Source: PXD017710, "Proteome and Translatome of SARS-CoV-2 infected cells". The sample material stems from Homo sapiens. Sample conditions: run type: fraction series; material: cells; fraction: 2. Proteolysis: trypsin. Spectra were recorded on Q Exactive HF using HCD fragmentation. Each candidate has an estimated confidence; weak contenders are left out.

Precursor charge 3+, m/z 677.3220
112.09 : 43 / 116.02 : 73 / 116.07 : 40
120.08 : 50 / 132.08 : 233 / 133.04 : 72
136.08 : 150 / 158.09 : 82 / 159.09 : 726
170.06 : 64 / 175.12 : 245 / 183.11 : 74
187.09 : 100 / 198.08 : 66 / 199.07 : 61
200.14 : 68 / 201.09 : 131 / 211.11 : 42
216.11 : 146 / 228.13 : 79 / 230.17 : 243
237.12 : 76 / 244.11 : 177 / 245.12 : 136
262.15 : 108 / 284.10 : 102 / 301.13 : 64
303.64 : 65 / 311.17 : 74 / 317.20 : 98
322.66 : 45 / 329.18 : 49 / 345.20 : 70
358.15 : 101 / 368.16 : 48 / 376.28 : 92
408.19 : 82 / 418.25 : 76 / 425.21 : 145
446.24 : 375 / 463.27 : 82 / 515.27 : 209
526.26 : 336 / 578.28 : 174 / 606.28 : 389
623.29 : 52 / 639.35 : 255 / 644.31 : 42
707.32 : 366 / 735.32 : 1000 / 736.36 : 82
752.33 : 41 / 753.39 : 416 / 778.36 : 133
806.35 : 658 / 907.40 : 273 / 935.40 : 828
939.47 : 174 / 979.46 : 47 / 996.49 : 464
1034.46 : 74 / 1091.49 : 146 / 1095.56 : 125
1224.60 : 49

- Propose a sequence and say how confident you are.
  {"[+229.1629]-SEC[+57.0215]EAEVGWNLTYSR": "99%"}

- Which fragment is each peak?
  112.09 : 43 Imm-R-NH3 / 116.02 : 73 none / 116.07 : 40 none
120.08 : 50 none / 132.08 : 233 none / 133.04 : 72 Imm-C(cam)
136.08 : 150 Imm-Y / 158.09 : 82 y1-NH3 / 159.09 : 726 Imm-W
170.06 : 64 none / 175.12 : 245 y1 / 183.11 : 74 none
187.09 : 100 none / 198.08 : 66 none / 199.07 : 61 none
200.14 : 68 NL-CO internal / 201.09 : 131 EA internal / 211.11 : 42 none
216.11 : 146 GW-CO internal / 228.13 : 79 NL internal / 230.17 : 243 cleaved tag
237.12 : 76 none / 244.11 : 177 GW internal / 245.12 : 136 y2-NH3
262.15 : 108 y2 / 284.10 : 102 none / 301.13 : 64 WN internal
303.64 : 65 none / 311.17 : 74 y5-H2O(2+) / 317.20 : 98 b1
322.66 : 45 none / 329.18 : 49 NLT internal / 345.20 : 70 none
358.15 : 101 GWN internal / 368.16 : 48 none / 376.28 : 92 none
408.19 : 82 y3-NH3 / 418.25 : 76 a2 / 425.21 : 145 y3
446.24 : 375 b2 / 463.27 : 82 none / 515.27 : 209 none
526.26 : 336 y4 / 578.28 : 174 a3 / 606.28 : 389 b3
623.29 : 52 none / 639.35 : 255 y5 / 644.31 : 42 none
707.32 : 366 a4 / 735.32 : 1000 b4 / 736.36 : 82 y6-NH3
752.33 : 41 none / 753.39 : 416 y6 / 778.36 : 133 a5
806.35 : 658 b5 / 907.40 : 273 a6 / 935.40 : 828 b6
939.47 : 174 y7 / 979.46 : 47 y8-NH3 / 996.49 : 464 y8
1034.46 : 74 b7 / 1091.49 : 146 b8 / 1095.56 : 125 y9
1224.60 : 49 y10